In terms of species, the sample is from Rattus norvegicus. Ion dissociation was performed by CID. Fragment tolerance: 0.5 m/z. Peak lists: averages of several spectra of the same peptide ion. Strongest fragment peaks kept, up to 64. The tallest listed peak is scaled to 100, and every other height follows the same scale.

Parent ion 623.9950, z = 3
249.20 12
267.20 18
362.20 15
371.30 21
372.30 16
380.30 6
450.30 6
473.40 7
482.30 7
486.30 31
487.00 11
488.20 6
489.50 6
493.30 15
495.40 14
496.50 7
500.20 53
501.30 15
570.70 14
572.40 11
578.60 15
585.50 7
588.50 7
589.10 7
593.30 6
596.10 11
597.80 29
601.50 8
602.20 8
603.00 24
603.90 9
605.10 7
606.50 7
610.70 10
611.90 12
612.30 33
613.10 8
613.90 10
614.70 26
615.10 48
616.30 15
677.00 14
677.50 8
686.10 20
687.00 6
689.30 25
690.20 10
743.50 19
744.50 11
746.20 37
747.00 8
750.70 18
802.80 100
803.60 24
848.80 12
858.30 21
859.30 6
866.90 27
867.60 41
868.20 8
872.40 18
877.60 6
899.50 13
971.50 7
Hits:
* HELIKYDVEKDEPVR - 99%
PTMs: none | Calculated mass: 1868.9632 Da | Source protein: Long-chain fatty acid transport protein 2 (Slc27a2, P97524) | Protein positions: 394-408
Annotated peaks: y13++ = 802.80, y4 = 500.20, y5 = 615.10, y12++ = 746.20, y8++ = 486.30, y14++ = 866.90, y11++ = 689.30, y3 = 371.30, b11++ = 686.10, y6 = 743.50, y7 = 872.40, b12++ = 750.70, b2 = 267.20, b4 = 493.30, y14+++ = 578.60, y4 isotope = 501.30, b3-H2O = 362.20, b11-H2O++ = 677.00, b7 = 899.50, b2-H2O = 249.20, b14++ = 848.80, y6 isotope = 744.50, y4-H2O = 482.30, y8 = 971.50, b3 = 380.30, b7++ = 450.30